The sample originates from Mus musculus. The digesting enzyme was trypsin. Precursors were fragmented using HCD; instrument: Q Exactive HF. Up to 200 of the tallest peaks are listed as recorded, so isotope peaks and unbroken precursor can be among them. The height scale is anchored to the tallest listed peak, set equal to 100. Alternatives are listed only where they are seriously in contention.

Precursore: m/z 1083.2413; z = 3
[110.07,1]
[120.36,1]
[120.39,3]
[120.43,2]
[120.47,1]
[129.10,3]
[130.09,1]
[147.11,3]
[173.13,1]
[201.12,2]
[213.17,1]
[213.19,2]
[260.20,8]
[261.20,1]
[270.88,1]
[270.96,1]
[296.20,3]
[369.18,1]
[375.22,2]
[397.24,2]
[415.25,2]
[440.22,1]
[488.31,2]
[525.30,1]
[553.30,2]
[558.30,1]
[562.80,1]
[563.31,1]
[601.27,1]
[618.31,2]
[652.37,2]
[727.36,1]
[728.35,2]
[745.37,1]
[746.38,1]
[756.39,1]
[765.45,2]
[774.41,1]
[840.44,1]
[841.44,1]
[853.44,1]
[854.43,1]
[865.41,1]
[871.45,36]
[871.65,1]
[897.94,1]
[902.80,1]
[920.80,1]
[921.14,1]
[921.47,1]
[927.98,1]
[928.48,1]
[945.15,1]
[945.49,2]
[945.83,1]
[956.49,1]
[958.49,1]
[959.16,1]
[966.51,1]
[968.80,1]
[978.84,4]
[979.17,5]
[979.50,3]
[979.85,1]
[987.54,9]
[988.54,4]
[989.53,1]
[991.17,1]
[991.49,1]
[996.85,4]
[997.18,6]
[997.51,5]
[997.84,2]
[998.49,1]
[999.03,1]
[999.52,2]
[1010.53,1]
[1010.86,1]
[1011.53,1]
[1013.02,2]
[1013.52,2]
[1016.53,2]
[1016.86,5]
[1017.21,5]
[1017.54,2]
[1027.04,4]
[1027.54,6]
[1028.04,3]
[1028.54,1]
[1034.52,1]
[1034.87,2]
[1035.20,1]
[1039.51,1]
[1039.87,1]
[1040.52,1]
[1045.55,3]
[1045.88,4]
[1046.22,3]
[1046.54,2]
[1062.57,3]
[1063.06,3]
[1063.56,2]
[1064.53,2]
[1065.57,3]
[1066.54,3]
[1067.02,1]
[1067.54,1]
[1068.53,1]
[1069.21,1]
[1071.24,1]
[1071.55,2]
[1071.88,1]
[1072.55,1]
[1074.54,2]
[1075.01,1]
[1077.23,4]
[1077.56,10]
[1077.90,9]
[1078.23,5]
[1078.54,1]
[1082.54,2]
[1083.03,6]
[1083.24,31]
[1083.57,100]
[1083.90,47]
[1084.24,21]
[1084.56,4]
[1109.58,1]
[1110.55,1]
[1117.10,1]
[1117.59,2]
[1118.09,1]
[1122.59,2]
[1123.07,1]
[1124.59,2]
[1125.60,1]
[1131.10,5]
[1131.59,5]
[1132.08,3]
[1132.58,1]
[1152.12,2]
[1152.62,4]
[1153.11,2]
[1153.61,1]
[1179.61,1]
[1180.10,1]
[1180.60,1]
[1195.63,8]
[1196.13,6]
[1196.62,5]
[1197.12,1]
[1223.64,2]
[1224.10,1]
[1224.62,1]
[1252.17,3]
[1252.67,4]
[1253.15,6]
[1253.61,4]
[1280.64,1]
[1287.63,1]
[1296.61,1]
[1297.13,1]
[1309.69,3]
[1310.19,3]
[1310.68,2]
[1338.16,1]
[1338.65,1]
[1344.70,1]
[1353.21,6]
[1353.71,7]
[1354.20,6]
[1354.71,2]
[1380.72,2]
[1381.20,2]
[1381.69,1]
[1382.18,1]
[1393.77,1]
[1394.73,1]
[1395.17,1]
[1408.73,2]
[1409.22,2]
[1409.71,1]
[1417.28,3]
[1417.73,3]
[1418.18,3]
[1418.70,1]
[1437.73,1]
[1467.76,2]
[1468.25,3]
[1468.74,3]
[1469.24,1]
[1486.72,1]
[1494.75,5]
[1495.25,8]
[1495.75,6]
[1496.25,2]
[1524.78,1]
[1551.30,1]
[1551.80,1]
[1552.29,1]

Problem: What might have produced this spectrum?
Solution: LSLTQSDISHIGSMRVEGIVHPTTAEIDLK [99%]

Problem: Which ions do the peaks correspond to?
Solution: 147.11 [y1], 260.20 [y2], 375.22 [y3], 488.31 [y4], 987.54 [y9], 1124.59 [y10], 562.80 [y10++], 1393.77 [y13], 1027.04 [y19++], 1152.12 [y21++], 1252.17 [y23++], 1309.69 [y24++], 1353.21 [y25++], 1467.76 [y27++], 978.84 [y27+++], 1016.53 [y28+++], 1045.55 [y29+++], 201.12 [b2], 415.25 [b4], 745.37 [b7], 1195.63 [b11], 927.98 [b17++], 956.49 [b18++], 1013.02 [b19++], 1062.57 [b20++], 1131.10 [b21++], 1179.61 [b22++], 1494.75 [b28++], 1551.30 [b29++], 129.10 [y1-H2O], 130.09 [y1-NH3], 989.53 [y18-H2O++], 1344.70 [y25-NH3++], 296.20 [b3-H2O], 397.24 [b4-H2O], 525.30 [b5-H2O], 727.36 [b7-H2O], 728.35 [b7-NH3], 840.44 [b8-H2O], 1064.53 [b10-H2O], 1122.59 [b21-NH3++], 173.13 [a2], 1077.23 [p-H2O+++], 1077.56 [p-NH3+++], 1083.24 [p+++], 110.07 [imm. H], 261.20 [y2 13C], 563.31 [y10++ 13C], 746.38 [b7 13C], 841.44 [b8-H2O 13C], 979.17 [y27+++ 13C], 979.50 [y27+++ 13C2], 988.54 [y9 13C], 1013.52 [b19++ 13C], 1016.86 [y28+++ 13C], 1027.54 [y19++ 13C], 1028.04 [y19++ 13C2], 1028.54 [y19++ 13C3], 1045.88 [y29+++ 13C], 1077.90 [p-NH3+++ 13C], 1078.23 [p-NH3+++ 13C2], 1083.57 [p+++ 13C], 1083.90 [p+++ 13C2], 1084.24 [p+++ 13C3], 1125.60 [y10 13C], 1131.59 [b21++ 13C], 1132.08 [b21++ 13C2], 1132.58 [b21++ 13C3], 1152.62 [y21++ 13C], 1153.11 [y21++ 13C2], 1153.61 [y21++ 13C3], 1252.67 [y23++ 13C], 1310.19 [y24++ 13C], 1310.68 [y24++ 13C2], 1353.71 [y25++ 13C], 1468.25 [y27++ 13C], 1468.74 [y27++ 13C2], 1469.24 [y27++ 13C3], 1495.25 [b28++ 13C], 1495.75 [b28++ 13C2], 1496.25 [b28++ 13C3], 1551.80 [b29++ 13C]